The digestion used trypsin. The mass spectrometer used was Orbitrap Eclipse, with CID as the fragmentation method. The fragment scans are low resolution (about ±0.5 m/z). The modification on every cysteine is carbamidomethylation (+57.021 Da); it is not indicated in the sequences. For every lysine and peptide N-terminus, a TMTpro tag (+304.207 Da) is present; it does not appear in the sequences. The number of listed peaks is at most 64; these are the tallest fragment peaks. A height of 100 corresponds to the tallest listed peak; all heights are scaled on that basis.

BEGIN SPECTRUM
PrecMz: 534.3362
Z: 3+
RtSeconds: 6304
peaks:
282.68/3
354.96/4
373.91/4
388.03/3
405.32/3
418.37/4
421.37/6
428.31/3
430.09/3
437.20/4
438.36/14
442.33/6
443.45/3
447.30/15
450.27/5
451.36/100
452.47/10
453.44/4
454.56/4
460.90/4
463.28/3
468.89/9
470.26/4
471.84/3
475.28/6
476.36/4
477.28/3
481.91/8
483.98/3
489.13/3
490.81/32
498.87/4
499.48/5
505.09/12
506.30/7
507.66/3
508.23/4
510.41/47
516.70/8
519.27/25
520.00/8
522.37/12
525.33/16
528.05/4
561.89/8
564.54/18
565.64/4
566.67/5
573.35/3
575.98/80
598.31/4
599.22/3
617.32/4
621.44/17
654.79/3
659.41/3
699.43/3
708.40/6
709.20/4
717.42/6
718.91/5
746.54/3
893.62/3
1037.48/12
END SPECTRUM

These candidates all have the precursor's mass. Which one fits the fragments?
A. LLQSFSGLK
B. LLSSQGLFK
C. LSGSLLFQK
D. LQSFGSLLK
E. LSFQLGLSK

A (LLQSFSGLK). Matched b and y ions by option: 13 for A, 3 for B, 6 for C, 6 for D and 7 for E.

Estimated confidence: 99%
Identified fragments: 418.37 is b1, 428.31 is y5²⁺, 438.36 is b5-H2O²⁺, 447.30 is b5²⁺, 451.36 is y1, 452.47 is y1 13C, 471.84 is y6²⁺, 490.81 is b6²⁺, 510.41 is b7-H2O²⁺, 519.27 is b7²⁺, 564.54 is y2, 565.64 is y2 13C, 575.98 is b8²⁺, 621.44 is y3, 659.41 is b3, 708.40 is y4, 746.54 is b4, 893.62 is b5, 1037.48 is b7